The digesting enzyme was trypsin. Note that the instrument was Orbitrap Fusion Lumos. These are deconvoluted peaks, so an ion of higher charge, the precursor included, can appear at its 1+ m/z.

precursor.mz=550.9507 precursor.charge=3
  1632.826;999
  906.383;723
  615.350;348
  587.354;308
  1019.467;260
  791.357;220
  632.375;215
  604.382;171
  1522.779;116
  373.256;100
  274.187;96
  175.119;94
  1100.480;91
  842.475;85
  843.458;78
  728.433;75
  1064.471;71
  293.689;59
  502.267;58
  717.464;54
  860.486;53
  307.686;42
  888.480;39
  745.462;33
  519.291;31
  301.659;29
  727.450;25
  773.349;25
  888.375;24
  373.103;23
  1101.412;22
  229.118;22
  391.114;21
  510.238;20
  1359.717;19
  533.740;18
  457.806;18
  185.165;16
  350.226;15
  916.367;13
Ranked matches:
1. AVEDGFGETLLSREK - 55%
2. other - 45%
Neutral mass: 1649.830 Da
Ions assigned: y5-H2O++ = 307.686 | y4-NH3 = 502.267 | y4 = 519.291 | y5-NH3 = 615.350 | y5 = 632.375 | y6-H2O = 727.450 | y6-NH3 = 728.433 | y6 = 745.462 | b9-H2O = 888.375 | b9 = 906.383 | b10 = 1019.467